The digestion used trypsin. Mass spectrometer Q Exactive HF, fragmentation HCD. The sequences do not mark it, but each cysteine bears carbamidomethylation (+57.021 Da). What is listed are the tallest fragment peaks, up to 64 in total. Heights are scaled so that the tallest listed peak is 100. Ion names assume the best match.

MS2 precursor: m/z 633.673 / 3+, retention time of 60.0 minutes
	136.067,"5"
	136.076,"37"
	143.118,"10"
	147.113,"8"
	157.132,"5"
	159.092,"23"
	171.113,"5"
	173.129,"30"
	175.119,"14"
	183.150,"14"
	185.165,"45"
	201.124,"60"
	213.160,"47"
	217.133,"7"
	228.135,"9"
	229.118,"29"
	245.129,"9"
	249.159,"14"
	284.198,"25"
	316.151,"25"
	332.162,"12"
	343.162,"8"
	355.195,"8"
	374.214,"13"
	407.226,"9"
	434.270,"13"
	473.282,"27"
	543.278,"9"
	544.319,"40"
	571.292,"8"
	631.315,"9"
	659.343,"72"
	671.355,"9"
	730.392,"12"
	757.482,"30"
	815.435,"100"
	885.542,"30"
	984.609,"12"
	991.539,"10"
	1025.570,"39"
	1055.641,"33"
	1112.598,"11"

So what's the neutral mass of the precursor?
Using (m/z − 1.00728) × 3, the mass is 1897.997 Da.

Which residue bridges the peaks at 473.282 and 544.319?
The residue matching the gap of 71.037 is alanine (A), residue mass 71.037.

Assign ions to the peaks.
175.119 (y1 +R), 374.214 (y3 +QA), 473.282 (y4 +V), 544.319 (y5 +A), 659.343 (y6 +D), 815.435 (y8 +GV), 1025.570 (y10 +PI), 1112.598 (y11 +S), 201.124 (b2 +SL), 316.151 (b3 +D), 543.278 (b5 +IN), 173.129 (a2), 143.118 (int. IG-28), 171.113 (int. IG), 217.133 (int. PF-28), 228.135 (int. IN), 229.118 (int. LD), 245.129 (int. PF), 332.162 (int. PFS), 343.162 (int. DIN), 355.195 (int. SPIG)

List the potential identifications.
SLDINPFSPIGVDAVQAR (high)

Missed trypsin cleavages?
Zero.

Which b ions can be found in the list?
b2, b3 and b5.

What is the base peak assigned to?
The identity of the m/z 815.435 peak is y8: the last 8 residues (GVDAVQAR), charge 1+.